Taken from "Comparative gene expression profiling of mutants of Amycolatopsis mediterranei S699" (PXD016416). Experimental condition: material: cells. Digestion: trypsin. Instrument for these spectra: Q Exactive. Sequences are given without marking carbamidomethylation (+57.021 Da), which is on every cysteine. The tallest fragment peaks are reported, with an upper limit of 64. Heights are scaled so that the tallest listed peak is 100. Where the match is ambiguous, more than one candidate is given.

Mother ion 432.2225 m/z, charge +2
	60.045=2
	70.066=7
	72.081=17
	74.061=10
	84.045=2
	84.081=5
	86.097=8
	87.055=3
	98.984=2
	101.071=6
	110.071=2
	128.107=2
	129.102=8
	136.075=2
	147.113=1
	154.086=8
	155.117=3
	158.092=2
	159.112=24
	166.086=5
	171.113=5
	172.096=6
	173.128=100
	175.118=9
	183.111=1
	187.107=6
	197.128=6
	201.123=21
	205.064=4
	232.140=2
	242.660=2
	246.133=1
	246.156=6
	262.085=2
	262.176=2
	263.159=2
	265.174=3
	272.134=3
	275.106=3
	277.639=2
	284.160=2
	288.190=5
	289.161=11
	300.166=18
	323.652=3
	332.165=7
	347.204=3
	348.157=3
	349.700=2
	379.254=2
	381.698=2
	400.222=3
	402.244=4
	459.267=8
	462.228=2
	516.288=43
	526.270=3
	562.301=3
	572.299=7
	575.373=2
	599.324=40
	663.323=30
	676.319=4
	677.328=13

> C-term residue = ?
R, arginine.

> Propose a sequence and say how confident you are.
{"TVM[Oxidation]GGIGGR": 0.99}

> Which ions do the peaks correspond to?
- immonium V, 72.081
- a1, 74.061
- immonium L/I, 86.097
- y1-NH3, 158.092
- int GI, 171.113
- a2, 173.128
- y1, 175.118
- b2-H2O, 183.111
- b2, 201.123
- int M[Oxidation]G, 205.064
- y2, 232.140
- int M[Oxidation]GG, 262.085
- y3-NH3, 272.134
- b3-CH4SO, 284.160
- y3, 289.161
- y7-CH4SO^2+, 300.166
- y7-NH3^2+, 323.652
- y7^2+, 332.165
- b3, 348.157
- y8-CH4SO^2+, 349.700
- y8^2+, 381.698
- precursor-CH4SO^2+, 400.222
- y4, 402.244
- y5, 459.267
- y6, 516.288
- y7-CH4SO, 599.324
- y7, 663.323

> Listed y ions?
y1, y2, y3, y4, y5, y6, y7 and y8.

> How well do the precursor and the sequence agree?
Taking 432.2238 as the calculated m/z, the error equals -3.1 ppm.

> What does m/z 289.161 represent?
The peak at m/z 289.161 belongs to y3, i.e. the last 3 residues (GGR), charge 1+.